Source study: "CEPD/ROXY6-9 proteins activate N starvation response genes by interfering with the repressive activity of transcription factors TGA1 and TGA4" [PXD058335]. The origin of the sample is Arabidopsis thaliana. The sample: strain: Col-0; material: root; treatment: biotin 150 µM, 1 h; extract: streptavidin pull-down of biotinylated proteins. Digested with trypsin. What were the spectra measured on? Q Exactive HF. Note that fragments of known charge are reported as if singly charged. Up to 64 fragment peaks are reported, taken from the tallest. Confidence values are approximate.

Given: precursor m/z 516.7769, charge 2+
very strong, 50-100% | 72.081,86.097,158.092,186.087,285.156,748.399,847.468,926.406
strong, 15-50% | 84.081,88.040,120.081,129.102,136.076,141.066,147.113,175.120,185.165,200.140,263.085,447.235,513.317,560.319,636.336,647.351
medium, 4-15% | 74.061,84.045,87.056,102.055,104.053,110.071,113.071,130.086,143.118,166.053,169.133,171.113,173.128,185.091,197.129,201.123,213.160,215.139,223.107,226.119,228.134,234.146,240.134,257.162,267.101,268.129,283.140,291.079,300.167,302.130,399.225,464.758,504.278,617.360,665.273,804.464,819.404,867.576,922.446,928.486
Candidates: {"NAVTSIFH[+15.9949]K": "90%"}
Mods: oxidation on H8; Calculated monoisotopic mass: 1031.5400 Da; Explained intensity: 62%; Backbone bonds with an ion: 7 of 8; Order taken from the database: N1-A2
Fragment ions: 72.081 imm(V), 74.061 imm(T), 84.081 imm(K-NH3), 86.097 imm(L/I), 87.056 a1, 110.071 imm(H), 120.081 imm(F), 129.102 y1-H2O, 130.086 y1-NH3, 143.118 int AV-CO, 147.113 y1, 158.092 a2, 171.113 int AV, 173.128 int VT-CO, 186.087 b2, 201.123 int VT, 257.162 a3, 268.129 b3-NH3, 283.140 y2-NH3, 285.156 b3, 300.167 y2, 447.235 y3, 560.319 y4, 647.351 y5, 748.399 y6, 847.468 y7